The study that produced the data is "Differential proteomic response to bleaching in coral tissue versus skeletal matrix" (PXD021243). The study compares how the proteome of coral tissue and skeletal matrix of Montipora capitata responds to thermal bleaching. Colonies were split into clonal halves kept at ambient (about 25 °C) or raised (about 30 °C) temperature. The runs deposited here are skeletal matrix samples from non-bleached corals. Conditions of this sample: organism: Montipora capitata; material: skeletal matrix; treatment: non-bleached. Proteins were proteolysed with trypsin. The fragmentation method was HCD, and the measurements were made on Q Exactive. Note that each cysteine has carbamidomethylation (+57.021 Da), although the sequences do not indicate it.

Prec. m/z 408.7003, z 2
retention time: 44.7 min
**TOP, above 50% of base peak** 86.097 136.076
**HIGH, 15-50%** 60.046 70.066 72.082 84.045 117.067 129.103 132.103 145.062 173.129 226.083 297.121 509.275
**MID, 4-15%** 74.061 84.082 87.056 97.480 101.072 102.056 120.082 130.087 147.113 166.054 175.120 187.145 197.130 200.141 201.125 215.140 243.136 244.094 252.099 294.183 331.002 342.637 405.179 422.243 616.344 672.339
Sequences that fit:
#1 SGYSGAFK, firm, 99%
Theoretical neutral mass: 815.3814 Da
Share of listed intensity explained: 44%
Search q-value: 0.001
Neutral mass: 815.386 Da
Peptide ends: one end was not made by the enzyme
Residues the ladder does not order: S1-G2, G5-A6
Fragment matches:
* 60.046 = a1
* 84.082 = Imm-K-17
* 117.067 = a2
* 120.082 = Imm-F
* 129.103 = y1-18
* 130.087 = y1-17
* 136.076 = Imm-Y
* 145.062 = b2
* 147.113 = y1
* 294.183 = y2
* 422.243 = y4
* 509.275 = y5
* 672.339 = y6